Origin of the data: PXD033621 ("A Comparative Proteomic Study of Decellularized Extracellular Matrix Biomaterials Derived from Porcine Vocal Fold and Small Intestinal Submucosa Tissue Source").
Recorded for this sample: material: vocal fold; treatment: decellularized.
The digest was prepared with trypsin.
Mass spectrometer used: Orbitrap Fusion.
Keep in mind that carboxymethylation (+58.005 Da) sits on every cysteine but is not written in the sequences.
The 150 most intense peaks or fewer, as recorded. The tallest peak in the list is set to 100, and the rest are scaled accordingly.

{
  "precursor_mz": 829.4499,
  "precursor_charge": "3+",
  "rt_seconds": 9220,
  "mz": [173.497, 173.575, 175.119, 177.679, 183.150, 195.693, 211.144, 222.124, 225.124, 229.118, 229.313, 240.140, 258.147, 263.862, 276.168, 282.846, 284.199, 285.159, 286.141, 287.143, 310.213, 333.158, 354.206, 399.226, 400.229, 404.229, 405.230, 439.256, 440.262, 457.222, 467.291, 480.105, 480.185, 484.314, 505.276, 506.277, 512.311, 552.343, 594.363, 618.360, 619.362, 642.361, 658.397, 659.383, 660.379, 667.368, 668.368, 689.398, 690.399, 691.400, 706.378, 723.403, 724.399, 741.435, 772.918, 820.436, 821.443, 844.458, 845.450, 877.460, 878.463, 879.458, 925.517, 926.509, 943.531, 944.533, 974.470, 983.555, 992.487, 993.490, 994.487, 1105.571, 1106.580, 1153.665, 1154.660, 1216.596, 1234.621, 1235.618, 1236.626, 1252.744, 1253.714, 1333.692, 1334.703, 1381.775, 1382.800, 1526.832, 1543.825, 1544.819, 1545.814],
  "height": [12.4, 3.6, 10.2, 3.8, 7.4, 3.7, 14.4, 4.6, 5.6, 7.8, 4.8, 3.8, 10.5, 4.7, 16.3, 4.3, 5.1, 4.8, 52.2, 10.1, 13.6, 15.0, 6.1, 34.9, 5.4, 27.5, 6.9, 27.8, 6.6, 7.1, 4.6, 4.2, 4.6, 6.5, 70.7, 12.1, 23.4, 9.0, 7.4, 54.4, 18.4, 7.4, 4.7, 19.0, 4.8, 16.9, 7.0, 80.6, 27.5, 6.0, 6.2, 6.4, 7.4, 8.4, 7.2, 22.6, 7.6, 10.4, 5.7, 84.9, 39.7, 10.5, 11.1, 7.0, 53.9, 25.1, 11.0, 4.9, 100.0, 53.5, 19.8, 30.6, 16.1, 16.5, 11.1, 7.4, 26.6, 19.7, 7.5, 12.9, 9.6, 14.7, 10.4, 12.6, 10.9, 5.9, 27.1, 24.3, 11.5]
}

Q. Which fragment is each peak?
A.
y1 +R	175.12
y2 +T	276.17
y3 +Q	404.23
y4 +T	505.28
y5 +L	618.36
y6 +A	689.40
y7 +M	820.44
y8 +G	877.46
y9 +D	992.49
y10 +I	1105.57
y11 +E	1234.62
y12 +V	1333.69
y14 +PL	1543.83
b3 +DGL	286.14
b4 +L	399.23
b5 +L	512.31
b6 +F	659.38
b8 +GQ	844.46
b9 +V	943.53
b11 +PL	1153.67
b12 +V	1252.74
b13 +E	1381.78
y9-H2O	974.47
y11-H2O	1216.60
b9-H2O	925.52
a3	258.15
a5	484.31
internal PL-CO	183.15
internal PL	211.14
internal VE	229.12
internal GLL	284.20
internal GQV	285.16
internal VPL	310.21
internal FGQ	333.16
internal PLVE	439.26
internal PLVEI	552.34
internal PLVEID	667.37
b3+i	287.14
b4+i	400.23
y3+i	405.23
internal PLVE+i	440.26
y4+i	506.28
y5+i	619.36
internal PLVEID+i	668.37
y6+i	690.40
y6+2i	691.40
y7+i	821.44
y8+i	878.46
b9+i	944.53
y9+i	993.49
y9+2i	994.49
y10+i	1106.58
b11+i	1154.66
y11+i	1235.62
y11+2i	1236.63
y12+i	1334.70
y14+i	1544.82
y14+2i	1545.81

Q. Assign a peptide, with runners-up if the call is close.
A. DGLLLFGQVPLVEIDGMALTQTR
Conf.: very high, 99%

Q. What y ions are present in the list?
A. y1, y2, y3, y4, y5, y6, y7, y8, y9, y10, y11, y12 and y14.